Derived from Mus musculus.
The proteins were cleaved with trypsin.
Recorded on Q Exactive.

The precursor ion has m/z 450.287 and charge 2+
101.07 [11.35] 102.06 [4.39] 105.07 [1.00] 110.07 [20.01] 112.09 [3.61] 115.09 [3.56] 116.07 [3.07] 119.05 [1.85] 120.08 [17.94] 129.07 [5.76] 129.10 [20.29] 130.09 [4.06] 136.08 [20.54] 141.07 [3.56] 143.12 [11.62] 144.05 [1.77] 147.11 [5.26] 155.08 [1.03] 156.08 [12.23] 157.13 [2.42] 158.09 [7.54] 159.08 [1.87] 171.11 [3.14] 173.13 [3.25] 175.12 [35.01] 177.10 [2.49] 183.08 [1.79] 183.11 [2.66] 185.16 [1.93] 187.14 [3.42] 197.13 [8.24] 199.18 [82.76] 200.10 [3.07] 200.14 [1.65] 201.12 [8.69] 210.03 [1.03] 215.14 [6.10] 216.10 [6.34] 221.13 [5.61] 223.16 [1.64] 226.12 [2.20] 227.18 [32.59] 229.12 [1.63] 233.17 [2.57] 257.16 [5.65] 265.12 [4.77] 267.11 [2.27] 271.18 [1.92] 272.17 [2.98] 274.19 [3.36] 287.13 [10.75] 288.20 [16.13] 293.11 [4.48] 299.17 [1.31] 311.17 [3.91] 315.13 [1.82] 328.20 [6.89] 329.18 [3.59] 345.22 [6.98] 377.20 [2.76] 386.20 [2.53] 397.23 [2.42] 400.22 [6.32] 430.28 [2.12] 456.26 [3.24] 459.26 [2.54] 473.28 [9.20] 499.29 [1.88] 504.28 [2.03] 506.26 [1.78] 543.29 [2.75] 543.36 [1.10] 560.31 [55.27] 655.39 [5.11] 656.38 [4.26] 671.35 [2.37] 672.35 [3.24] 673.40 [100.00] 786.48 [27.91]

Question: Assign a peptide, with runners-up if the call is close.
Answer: ILLSQAVR (confident, 99%)

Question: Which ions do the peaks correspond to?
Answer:
* 175.12 = y1
* 274.19 = y2
* 345.22 = y3
* 473.28 = y4
* 560.31 = y5
* 673.40 = y6
* 786.48 = y7
* 227.18 = b2
* 158.09 = y1-NH3
* 257.16 = y2-NH3
* 328.20 = y3-NH3
* 456.26 = y4-NH3
* 543.29 = y5-NH3
* 655.39 = y6-H2O
* 199.18 = a2
* 143.12 = internal AV-CO
* 171.11 = internal AV
* 173.13 = internal LS-CO
* 183.11 = internal LS-H2O
* 200.10 = internal QA
* 201.12 = internal LS
* 216.10 = internal SQ
* 287.13 = internal SQA
* 299.17 = internal QAV
* 311.17 = internal LSQ-H2O
* 329.18 = internal LSQ
* 386.20 = internal SQAV
* 400.22 = internal LSQA
* 101.07 = immonium Q
* 112.09 = immonium R-NH3